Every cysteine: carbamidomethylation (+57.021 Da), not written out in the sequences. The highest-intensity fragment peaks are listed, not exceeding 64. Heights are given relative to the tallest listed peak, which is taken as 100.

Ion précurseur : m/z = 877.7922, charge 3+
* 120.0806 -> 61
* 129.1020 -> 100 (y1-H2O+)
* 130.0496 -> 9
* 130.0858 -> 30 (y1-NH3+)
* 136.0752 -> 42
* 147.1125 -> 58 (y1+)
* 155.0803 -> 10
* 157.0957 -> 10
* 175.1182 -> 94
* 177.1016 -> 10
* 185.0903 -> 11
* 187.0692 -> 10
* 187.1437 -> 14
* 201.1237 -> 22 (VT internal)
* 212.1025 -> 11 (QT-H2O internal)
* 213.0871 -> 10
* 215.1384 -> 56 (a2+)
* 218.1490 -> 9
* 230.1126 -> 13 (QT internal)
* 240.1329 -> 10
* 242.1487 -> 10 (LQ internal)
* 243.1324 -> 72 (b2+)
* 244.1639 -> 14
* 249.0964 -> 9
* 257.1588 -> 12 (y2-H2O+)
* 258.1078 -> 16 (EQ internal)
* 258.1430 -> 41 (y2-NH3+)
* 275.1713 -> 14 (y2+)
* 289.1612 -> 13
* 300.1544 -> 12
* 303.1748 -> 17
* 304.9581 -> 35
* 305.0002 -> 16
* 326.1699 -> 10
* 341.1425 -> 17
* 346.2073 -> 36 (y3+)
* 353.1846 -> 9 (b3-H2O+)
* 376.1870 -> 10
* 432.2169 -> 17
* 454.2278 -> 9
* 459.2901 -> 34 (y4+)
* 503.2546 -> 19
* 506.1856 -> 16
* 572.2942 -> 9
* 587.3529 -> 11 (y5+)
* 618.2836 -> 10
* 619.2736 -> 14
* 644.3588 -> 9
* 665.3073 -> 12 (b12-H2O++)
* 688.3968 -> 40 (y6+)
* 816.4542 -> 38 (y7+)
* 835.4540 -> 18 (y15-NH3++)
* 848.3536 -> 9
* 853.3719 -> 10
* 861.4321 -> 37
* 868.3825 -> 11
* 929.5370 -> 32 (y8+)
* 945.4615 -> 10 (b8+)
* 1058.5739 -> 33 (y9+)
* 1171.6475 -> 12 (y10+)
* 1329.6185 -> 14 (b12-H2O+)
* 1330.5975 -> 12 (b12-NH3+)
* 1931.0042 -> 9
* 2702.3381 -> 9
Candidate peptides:
1) LEQEESTKDSVTILELQTQLAQK [99%]
Chemical formula: C112H191N29O43 | Mass error: -3.9 ppm | Share of listed intensity explained: 54% | Protein: Golgin subfamily A member 4 (Golga4, Q91VW5) | Protein positions: 2103-2125 | Species: Mus musculus | Neutral mass: 2630.355 Da | Order not fixed by the main ion series: L1-E2, Q3-K8, D9-I13

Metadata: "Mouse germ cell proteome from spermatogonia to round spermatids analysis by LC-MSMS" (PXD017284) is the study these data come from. The sample material stems from Mus musculus. The sample: material: male germ cells; fraction: fraction 1. Proteolysis: trypsin. Acquisition: HCD on Q Exactive HF.